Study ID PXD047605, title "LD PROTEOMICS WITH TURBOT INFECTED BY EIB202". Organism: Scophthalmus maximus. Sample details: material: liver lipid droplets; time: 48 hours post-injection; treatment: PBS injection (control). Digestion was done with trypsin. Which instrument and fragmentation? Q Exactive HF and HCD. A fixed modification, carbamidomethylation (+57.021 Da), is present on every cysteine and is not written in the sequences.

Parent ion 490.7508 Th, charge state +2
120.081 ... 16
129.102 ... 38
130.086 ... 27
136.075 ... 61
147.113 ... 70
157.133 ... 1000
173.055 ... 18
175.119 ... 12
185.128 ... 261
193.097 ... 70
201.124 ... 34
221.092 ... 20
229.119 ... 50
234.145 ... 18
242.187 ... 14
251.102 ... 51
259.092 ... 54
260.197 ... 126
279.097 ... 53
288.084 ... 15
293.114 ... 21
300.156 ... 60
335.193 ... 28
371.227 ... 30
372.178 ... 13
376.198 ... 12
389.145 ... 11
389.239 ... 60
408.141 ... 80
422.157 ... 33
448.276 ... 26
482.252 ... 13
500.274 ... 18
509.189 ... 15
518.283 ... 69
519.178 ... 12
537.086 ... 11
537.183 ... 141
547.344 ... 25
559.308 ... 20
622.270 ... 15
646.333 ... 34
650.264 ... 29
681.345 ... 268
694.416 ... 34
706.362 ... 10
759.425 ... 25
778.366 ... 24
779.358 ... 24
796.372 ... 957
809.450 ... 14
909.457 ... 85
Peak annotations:
  129.102 y1-18
  130.086 y1-17
  136.075 imm Y
  147.113 y1
  157.133 a2
  185.128 b2
  201.124 int(LD-28)
  229.119 int(LD)
  242.187 y2-18
  251.102 int(DY-28)
  259.092 int(EE)
  260.197 y2
  279.097 int(DY)
  293.114 int(YE)
  300.156 b3
  371.227 y3-18
  372.178 int(EEL)
  389.239 y3
  408.141 int(DYE)
  422.157 int(YEE)
  500.274 y4-18
  518.283 y4
  537.183 int(DYEE)
  681.345 y5
  778.366 y6-18
  796.372 y6
  909.457 y7
Sequence: ALDYEELK (0.99)
Modified residues: none | Theoretical neutral mass: 979.4862 Da | Mass error: +0.8 ppm | Bond coverage: 7 of 7 | Measured neutral mass: 979.487 Da